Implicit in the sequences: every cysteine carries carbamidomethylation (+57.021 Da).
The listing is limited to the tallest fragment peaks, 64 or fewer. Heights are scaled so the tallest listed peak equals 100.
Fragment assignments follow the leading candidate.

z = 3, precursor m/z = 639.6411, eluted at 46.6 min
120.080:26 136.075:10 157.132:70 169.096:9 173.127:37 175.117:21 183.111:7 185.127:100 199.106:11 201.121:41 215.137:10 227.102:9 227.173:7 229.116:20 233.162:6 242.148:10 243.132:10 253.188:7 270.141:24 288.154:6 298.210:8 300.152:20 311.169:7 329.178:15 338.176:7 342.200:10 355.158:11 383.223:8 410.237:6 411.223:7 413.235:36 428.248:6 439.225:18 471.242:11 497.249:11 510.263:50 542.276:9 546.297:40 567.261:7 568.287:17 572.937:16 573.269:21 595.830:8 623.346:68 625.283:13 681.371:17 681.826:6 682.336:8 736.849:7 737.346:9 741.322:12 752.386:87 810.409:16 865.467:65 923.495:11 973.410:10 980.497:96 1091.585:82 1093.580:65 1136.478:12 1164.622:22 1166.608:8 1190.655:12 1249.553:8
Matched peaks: [(175.117, "y1"), (741.322, "y6"), (973.410, "y8"), (1136.478, "y9"), (1249.553, "y10"), (625.283, "y10^2"), (681.826, "y11^2"), (572.937, "y14^3"), (201.121, "b2"), (736.849, "y12-18^2"), (737.346, "y12-17^2"), (183.111, "b2-18"), (173.127, "a2"), (136.075, "immonium Y"), (573.269, "y14^3 13C")]
Interpretation: LSPEQILYTMNHAEDR
Probability: 0.90
Formula: C82H129N23O28S; Theoretical neutral mass: 1915.9098 Da; Bonds covered: 7 of 15; Measured neutral mass: 1915.901 Da
Probably co-isolated: LALDIEIATYR, charge 2, m/z 639.36; its peaks: b2 185.127, b3 298.210, b4 413.235, y3 439.225, y4 510.263, y5 623.346, y6 752.386, y7 865.467, y8 980.497, y9 1093.580, y10 1164.622

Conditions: Protein cleavage by trypsin. Tandem mass spectra were obtained on Orbitrap Exploris 480 by means of HCD fragmentation.